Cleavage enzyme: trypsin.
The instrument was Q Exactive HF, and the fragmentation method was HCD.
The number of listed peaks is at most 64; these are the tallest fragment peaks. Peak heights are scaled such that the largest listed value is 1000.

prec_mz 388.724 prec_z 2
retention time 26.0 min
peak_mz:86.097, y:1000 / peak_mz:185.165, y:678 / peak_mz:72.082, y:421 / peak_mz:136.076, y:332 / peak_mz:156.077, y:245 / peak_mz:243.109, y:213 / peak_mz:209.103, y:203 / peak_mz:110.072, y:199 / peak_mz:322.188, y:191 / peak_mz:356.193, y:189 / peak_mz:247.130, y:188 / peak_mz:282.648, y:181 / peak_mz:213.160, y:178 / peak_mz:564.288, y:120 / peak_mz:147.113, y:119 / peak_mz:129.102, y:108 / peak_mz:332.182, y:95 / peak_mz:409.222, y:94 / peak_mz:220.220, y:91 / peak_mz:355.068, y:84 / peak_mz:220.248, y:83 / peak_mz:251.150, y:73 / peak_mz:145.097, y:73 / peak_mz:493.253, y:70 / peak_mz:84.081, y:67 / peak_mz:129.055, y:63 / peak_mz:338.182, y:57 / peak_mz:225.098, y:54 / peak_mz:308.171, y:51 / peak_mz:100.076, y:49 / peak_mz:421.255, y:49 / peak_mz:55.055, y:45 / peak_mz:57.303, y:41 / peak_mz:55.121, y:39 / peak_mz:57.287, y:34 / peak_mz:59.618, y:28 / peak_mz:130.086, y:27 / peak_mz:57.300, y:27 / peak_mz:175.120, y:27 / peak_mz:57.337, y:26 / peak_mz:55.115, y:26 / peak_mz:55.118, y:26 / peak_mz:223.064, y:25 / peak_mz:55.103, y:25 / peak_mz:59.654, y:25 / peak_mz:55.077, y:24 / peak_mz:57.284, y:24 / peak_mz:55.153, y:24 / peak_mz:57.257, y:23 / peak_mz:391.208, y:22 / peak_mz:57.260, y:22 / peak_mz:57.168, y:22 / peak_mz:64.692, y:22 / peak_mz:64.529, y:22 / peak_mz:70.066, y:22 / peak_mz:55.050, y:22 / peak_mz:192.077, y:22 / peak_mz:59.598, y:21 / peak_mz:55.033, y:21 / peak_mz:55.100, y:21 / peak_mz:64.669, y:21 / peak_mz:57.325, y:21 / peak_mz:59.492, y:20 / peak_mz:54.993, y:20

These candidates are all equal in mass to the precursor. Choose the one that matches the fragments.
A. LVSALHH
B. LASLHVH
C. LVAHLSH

C
Compare the matched b and y ions: 5 for A, 2 for B and 10 for C.

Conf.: 99%
Explained peaks: {"immonium V": 72.082, "immonium L/I": 86.097, "immonium H": 110.072, "y1": 156.077, "a2": 185.165, "int. AH": 209.103, "b2": 213.160, "y2-H2O": 225.098, "y2": 243.109, "y4²⁺": 247.130, "int. HL": 251.150, "y5²⁺": 282.648, "int. VAH": 308.171, "int. AHL": 322.188, "y6²⁺": 332.182, "y3-H2O": 338.182, "y3": 356.193, "int. AHLS": 409.222, "b4": 421.255, "y4": 493.253, "y5": 564.288}